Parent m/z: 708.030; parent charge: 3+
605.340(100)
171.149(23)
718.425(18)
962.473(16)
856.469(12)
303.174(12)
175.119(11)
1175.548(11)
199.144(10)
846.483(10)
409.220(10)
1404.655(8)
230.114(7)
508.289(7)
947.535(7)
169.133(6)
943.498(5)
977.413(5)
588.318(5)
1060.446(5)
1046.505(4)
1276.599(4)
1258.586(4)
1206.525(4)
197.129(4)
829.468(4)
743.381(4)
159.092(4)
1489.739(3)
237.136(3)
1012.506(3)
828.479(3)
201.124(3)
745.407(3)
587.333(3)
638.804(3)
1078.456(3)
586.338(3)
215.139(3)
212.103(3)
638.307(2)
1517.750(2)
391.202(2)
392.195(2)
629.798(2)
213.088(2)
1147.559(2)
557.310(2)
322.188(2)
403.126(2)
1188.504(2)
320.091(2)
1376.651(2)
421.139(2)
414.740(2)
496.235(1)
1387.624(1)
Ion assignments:
175.119: y1+ +R
322.188: y2+ +F
409.220: y3+ +S
508.289: y4+ +V
605.340: y5+ +P
303.174: y5++
718.425: y6+ +L
846.483: y7+ +Q
947.535: y8+ +T
962.473: y16++
199.144: b2+ +VV
557.310: b5+ +SDR
743.381: b6+ +W
856.469: b7+ +L
943.498: b8+ +S
1046.505: b9+ +C
1175.548: b10+ +E
1276.599: b11+ +T
638.804: b11++
1404.655: b12+ +Q
1517.750: b13+ +L
392.195: y3-NH3+
587.333: y5-H2O+
588.318: y5-NH3+
828.479: y7-H2O+
414.740: y7-H2O++
1258.586: b11-H2O+
629.798: b11-H2O++
1387.624: b12-NH3+
171.149: a2+
1147.559: a10+
1489.739: a13+
169.133: internal PV-CO
197.129: internal PV
201.124: internal LS
212.103: internal TQ-H2O
230.114: internal TQ
320.091: internal SCE
421.139: internal SCET
159.092: Imm-W
Candidate sequences: {"VVSDRWLSCETQLPVSFR": 0.99}
Molecular formula: C94H148N26O28S
Theoretical neutral mass: 2121.0677 Da
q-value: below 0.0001
Protein: U5 small nuclear ribonucleoprotein 200 kDa helicase (Snrnp200, Q6P4T2)
Protein positions: 1270-1287
Species: Mus musculus
Measured neutral mass: 2121.068 Da

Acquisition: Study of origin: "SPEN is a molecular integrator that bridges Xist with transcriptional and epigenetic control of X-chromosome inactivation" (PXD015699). This one is from Mus musculus. The peptides come from proteins digested with trypsin. Recorded with HCD fragmentation (instrument: Q Exactive HF-X).